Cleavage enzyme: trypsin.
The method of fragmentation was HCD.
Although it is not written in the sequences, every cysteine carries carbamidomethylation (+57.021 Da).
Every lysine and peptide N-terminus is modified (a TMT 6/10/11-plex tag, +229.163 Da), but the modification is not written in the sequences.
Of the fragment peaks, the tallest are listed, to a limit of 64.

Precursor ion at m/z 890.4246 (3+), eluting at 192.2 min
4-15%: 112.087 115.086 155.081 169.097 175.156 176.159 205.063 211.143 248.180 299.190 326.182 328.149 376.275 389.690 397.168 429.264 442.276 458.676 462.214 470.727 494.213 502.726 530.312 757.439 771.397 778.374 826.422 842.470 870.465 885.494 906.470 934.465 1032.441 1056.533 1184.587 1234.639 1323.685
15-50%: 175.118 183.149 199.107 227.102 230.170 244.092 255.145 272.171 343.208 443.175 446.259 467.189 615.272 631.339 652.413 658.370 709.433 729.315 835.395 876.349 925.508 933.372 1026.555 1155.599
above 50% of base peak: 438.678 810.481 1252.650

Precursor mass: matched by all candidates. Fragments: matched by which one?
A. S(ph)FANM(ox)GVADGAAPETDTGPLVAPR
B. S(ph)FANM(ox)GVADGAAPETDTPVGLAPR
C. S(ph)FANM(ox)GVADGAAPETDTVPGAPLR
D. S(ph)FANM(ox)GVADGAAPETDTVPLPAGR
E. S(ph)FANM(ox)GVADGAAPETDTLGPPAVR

S(ph)FANM(ox)GVADGAAPETDTGPLVAPR, choice A.

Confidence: very strong
Explained peaks: 112.087 (imm(R-17)), 155.081 (internal GP), 169.097 (internal AP), 175.118 (y1), 183.149 (internal PL-28), 199.107 (internal PE-28), 205.063 (internal M(ox)G), 211.143 (internal PL), 227.102 (internal PE), 230.170 (cleaved tag), 244.092 (internal ADG), 255.145 (y2-17), 272.171 (y2), 326.182 (y3-17), 328.149 (internal PET), 343.208 (y3), 397.168 (b1), 442.276 (y4), 443.175 (internal PETD), 446.259 (b2-98), 615.272 (b3), 631.339 (b4-98), 652.413 (y6), 709.433 (y7), 729.315 (b4), 778.374 (b5-98), 810.481 (y8), 835.395 (b6-98), 876.349 (b5), 925.508 (y9), 933.372 (b6), 934.465 (b7-98), 1026.555 (y10), 1032.441 (b7), 1155.599 (y11), 1234.639 (y12-18), 1252.650 (y12), 1323.685 (y13)